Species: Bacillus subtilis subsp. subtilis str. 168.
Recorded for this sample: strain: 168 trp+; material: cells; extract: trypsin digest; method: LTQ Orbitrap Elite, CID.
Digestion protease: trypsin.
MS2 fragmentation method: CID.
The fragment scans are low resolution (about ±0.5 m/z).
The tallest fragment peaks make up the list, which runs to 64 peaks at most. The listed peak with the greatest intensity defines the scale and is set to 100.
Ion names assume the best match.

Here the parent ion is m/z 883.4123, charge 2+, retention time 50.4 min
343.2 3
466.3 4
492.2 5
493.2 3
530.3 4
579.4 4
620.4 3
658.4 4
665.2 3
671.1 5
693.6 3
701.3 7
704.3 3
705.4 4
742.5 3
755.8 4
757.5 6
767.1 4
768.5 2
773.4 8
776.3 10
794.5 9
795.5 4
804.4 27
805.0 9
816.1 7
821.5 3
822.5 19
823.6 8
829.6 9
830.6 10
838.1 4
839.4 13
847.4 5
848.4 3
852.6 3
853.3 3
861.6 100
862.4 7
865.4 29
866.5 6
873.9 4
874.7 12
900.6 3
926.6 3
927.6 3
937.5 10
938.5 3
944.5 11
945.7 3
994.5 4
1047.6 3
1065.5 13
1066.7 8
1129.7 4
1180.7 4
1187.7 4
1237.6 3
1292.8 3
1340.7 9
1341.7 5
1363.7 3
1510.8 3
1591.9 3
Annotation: 466.3 y3, 579.4 y4, 822.5 y7, 937.5 y8, 1065.5 y9, 1180.7 y10, 1340.7 y11, 1510.8 y13, 804.4 y14^2, 701.3 b6, 829.6 b7, 944.5 b8, 1187.7 b11, 1047.6 y9-H2O, 927.6 b8-NH3, 874.7 prec-H2O^2, 823.6 y7 isotope, 938.5 y8 isotope, 1066.7 y9 isotope, 1341.7 y11 isotope
Call: (cam)-TPGIC(cam)DKDGGELYQR (confidence 70%) / something unlisted (confidence 30%)